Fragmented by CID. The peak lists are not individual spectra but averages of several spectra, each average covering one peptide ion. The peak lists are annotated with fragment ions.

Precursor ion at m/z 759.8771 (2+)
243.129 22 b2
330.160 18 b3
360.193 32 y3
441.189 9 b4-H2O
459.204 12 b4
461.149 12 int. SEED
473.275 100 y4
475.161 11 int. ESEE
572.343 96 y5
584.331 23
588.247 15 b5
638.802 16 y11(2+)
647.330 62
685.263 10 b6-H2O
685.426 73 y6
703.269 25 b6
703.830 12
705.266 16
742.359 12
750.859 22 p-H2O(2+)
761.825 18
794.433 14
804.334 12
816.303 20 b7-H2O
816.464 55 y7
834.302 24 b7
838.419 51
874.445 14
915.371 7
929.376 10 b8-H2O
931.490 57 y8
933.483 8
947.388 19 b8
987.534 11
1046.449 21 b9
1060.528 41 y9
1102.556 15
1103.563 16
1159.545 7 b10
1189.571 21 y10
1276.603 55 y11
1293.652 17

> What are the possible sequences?
  IESEEDMLVLQGR - 0.99

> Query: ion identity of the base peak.
The identity of the m/z 473.275 peak is y4: the last 4 residues (LQGR), charge 1+.

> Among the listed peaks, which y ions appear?
y3, y4, y5, y6, y7, y8, y9, y10 and y11.

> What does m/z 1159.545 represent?
Peak at m/z 1159.545, assigned b10: the first 10 residues (IESEEDMLVL), charge 1+.